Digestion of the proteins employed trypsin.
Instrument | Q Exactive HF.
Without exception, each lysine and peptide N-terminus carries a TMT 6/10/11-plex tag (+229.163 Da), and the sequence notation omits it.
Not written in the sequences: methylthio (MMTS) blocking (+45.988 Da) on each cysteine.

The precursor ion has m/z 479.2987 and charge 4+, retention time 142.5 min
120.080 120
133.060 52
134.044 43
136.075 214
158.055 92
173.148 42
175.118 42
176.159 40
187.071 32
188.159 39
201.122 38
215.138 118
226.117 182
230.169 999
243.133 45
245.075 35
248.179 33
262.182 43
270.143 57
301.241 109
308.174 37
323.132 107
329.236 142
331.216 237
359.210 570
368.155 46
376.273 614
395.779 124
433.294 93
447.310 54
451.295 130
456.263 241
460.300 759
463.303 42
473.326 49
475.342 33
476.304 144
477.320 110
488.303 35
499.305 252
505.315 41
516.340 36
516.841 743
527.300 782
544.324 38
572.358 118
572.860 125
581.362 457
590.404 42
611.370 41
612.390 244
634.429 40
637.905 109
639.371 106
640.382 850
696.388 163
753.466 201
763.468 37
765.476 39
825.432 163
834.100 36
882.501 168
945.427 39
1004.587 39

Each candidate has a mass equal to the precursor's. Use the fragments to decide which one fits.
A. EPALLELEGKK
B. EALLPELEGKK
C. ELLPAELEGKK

Candidate A, EPALLELEGKK.

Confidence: 99%
Assignments: 376.273 y(1), 395.779 y(3)++, 460.300 y(4)++, 516.841 y(5)++, 581.362 y(6)++, 637.905 y(7)++, 463.303 y(8)+++, 359.210 b(1), 456.263 b(2), 527.300 b(3), 640.382 b(4), 753.466 b(5), 882.501 b(6), 451.295 y(4)-H2O++, 572.358 y(6)-H2O++, 331.216 a(1), 499.305 a(3), 612.390 a(4), 187.071 int. EG, 215.138 int. LE-CO, 243.133 int. LE, 544.324 int. EGK, 230.169 intact tag, 572.860 y(6)-H2O++ 13C